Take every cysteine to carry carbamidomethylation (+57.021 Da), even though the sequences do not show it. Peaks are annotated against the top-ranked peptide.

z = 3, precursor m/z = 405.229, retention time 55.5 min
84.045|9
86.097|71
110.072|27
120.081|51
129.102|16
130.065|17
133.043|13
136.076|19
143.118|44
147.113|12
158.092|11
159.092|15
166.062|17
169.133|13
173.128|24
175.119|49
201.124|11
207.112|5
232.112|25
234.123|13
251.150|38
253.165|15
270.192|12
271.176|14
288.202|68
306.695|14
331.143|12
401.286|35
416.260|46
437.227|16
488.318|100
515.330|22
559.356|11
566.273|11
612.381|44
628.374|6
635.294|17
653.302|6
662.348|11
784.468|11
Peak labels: y1 (175.119) | y2 (288.202) | y3 (416.260) | y4 (515.330) | y5 (612.381) | y5^2 (306.695) | y7 (784.468) | b3 (331.143) | y1-NH3 (158.092) | y2-H2O (270.192) | y2-NH3 (271.176) | a2 (143.118) | imm(Q-NH3) (84.045) | imm(L/I) (86.097) | imm(C(cam)) (133.043)
Candidates, best first:
#1 GLCVATPVQLR - 0.99
PTMs: only the fixed ones | Calculated mass: 1212.6649 Da | Bond coverage: 7 of 10 | Measured neutral mass: 1212.665 Da | Residues the ladder does not order: G1-C3, A5-T6

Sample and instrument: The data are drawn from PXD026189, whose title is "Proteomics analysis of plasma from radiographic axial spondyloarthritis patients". In terms of species, the sample is from Homo sapiens. The peptides come from proteins digested with trypsin. Instrument used: Q Exactive HF.